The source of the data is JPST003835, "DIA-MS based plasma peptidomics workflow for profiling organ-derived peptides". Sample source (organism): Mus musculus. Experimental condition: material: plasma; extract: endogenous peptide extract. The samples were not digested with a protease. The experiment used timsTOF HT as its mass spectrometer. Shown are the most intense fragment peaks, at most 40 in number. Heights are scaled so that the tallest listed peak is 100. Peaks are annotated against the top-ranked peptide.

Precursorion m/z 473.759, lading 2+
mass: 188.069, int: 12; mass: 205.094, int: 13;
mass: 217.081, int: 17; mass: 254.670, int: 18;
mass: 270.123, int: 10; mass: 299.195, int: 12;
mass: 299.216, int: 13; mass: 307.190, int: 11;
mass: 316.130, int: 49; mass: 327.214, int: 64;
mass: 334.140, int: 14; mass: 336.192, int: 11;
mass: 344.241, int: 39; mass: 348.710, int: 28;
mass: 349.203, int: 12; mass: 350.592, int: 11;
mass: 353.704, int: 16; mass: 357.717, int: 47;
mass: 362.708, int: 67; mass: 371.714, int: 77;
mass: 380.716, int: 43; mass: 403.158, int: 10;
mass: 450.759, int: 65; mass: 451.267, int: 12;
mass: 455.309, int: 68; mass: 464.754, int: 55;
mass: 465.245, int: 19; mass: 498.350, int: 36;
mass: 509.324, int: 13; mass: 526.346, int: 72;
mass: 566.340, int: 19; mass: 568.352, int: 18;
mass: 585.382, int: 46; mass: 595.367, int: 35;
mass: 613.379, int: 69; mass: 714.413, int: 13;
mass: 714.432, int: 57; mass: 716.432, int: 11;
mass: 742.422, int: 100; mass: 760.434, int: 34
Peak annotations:
  205.094 y1
  217.081 internal SE
  254.670 b5-H2O^2
  299.216 a3
  307.190 b6^2
  316.130 y2-H2O
  327.214 b3
  334.140 y2
  362.708 b7-H2O^2
  371.714 b7^2
  403.158 y3-H2O
  455.309 b4
  464.754 precursor-H2O^2
  465.245 precursor-NH3^2
  498.350 a5
  509.324 b5-NH3
  526.346 b5
  585.382 a6
  595.367 b6-H2O
  613.379 b6
  742.422 b7
Proposed peptide: RGLKASEW
Estimated confidence: secure
Formula: C42H67N13O12; Monoisotopic mass: 945.5032 Da; Explained intensity: 65%; Bonds covered: 5 of 7; Organism: Mus musculus; Stretches of unproven order: R1-L3